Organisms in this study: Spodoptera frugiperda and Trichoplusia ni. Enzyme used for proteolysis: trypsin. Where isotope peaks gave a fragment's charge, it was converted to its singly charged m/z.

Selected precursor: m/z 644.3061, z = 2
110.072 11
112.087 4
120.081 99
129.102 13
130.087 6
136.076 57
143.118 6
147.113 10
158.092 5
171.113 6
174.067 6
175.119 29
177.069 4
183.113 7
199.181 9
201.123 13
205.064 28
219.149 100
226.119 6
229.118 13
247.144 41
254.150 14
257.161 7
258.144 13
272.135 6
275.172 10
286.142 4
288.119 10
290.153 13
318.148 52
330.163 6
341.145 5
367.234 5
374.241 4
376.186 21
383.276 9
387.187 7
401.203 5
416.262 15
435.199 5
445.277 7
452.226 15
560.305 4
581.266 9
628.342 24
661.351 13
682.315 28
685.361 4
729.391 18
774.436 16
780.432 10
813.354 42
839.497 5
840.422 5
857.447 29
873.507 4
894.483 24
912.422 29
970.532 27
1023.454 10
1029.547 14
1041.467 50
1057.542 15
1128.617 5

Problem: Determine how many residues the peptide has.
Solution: A total of 10 residues.

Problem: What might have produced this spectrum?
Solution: FVEVMTEYNR [secure, 99%]

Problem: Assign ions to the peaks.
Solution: y1 +R = 175.119; y3 +YN = 452.226; y4 +E = 581.266; y5 +T = 682.315; y6 +M = 813.354; y7 +V = 912.422; y8 +E = 1041.467; b2 +FV = 247.144; b3 +E = 376.186; y1-17 = 158.092; y2-17 = 272.135; y3-17 = 435.199; y8-18 = 1023.454; a2 = 219.149; int VE-28 = 201.123; int VE = 229.118; R-17 immonium = 112.087; F immonium = 120.081; Y immonium = 136.076

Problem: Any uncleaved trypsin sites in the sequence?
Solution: It has none.

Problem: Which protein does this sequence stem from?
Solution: Syntaxin-1A isoform X1 (LOC118267189, A0A9R0EJ21, Spodoptera frugiperda), residues 130 to 139 (other genes whose proteins hold it: 2).